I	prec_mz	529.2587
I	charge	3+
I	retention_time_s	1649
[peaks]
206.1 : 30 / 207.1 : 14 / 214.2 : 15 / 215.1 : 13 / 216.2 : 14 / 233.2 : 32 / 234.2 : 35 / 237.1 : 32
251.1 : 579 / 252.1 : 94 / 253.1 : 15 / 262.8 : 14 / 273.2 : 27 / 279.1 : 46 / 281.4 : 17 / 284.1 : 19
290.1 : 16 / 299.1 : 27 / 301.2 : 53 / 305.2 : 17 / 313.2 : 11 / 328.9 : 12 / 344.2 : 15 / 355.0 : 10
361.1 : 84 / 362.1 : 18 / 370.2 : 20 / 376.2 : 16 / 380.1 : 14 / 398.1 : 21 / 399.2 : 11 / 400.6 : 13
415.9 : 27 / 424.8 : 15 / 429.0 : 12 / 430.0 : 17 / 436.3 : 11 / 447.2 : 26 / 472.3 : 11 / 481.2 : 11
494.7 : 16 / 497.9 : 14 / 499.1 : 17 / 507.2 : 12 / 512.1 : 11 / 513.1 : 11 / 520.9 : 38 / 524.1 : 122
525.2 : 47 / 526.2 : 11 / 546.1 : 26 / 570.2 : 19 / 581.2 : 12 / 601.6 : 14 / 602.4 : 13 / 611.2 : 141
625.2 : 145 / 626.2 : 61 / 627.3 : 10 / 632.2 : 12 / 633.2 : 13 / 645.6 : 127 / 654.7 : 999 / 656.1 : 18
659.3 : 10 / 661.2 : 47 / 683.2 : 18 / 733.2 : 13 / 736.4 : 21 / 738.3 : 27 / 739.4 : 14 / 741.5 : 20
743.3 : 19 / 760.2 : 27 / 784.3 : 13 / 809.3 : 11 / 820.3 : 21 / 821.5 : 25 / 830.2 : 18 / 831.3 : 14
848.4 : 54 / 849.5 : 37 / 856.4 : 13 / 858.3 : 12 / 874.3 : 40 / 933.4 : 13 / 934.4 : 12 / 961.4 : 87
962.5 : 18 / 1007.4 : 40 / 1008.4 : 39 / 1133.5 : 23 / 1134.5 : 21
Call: DYSGRPTALTYADR (99%)
Modified residues: none
Chemical formula: C68H104N20O24
Calculated mass: 1584.7532 Da
Intensity explained: 66%
Backbone bonds with an ion: 7 of 13
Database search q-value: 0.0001
Source protein: Tryptophan synthase beta chain (trpB, P07600)
Species: Bacillus subtilis
Measured neutral mass: 1584.754 Da
Residues whose order the peaks leave open: D1-Y2, G4-R5, P6-A8, A12-R14
Explained peaks:
251.1 a2+
273.2 y2-NH3+
279.1 b2+
361.1 y3+
362.1 y3+ 13C
524.1 y4+
525.2 y4+ 13C
611.2 y11++
625.2 y5+
626.2 y5+ 13C
645.6 y12-H2O++ or y12-NH3++
654.7 y12++
738.3 y6+
739.4 y6+ 13C
760.2 b7-NH3+
848.4 b8+
849.5 b8+ 13C
961.4 b9+
962.5 b9+ 13C
1007.4 y9+

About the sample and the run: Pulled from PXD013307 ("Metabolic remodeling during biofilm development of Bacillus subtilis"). The sample was taken from Bacillus subtilis subsp. subtilis NCIB 3610 = ATCC 6051 = DSM 10. The sample: strain: NCIB 3610; material: pellicle biofilm cells; time: 28 h. The proteins were cleaved with trypsin. The experiment used HCD for fragmentation. Fragments were measured at unit resolution, so match them within 0.5 m/z.